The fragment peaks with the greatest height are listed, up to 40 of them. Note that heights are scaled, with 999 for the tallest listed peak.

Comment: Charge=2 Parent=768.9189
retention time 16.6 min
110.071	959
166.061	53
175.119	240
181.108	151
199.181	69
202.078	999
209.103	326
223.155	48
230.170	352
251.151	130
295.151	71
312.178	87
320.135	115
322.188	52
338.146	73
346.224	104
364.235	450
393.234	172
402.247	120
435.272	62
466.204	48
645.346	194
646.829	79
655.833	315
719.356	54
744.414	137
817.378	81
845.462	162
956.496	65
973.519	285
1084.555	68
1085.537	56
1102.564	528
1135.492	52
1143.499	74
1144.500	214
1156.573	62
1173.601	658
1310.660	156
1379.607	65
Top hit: ILHAEQTVGYIHR
Confidence: high, 99%
Next best: none in contention
Modified residues: none | Chemical formula: C69H109N21O19 | Error: +1.6 ppm | Bond coverage: 9 of 12 | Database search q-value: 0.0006
Explained peaks: 110.071 H immonium; 175.119 y1; 181.108 int HA-CO; 199.181 a2; 209.103 int HA; 223.155 int LH-CO; 251.151 int LH; 295.151 y2-NH3; 312.178 y2; 320.135 int HAE-H2O; 322.188 int LHA; 338.146 int HAE; 346.224 b3-H2O; 364.235 b3; 435.272 b4; 466.204 int HAEQ; 645.346 y5; 646.829 y11-H2O++; 655.833 y11++; 744.414 y6; 845.462 y7; 956.496 y8-NH3; 973.519 y8; 1084.555 y9-H2O; 1085.537 y9-NH3; 1102.564 y9; 1156.573 y10-NH3; 1173.601 y10; 1310.660 y11

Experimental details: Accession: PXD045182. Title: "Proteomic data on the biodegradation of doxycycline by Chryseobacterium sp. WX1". Organism of origin: Chryseobacterium sp. P567. Proteins were proteolysed with trypsin. The fragmentation method was HCD, and the measurements were made on Orbitrap Exploris 480.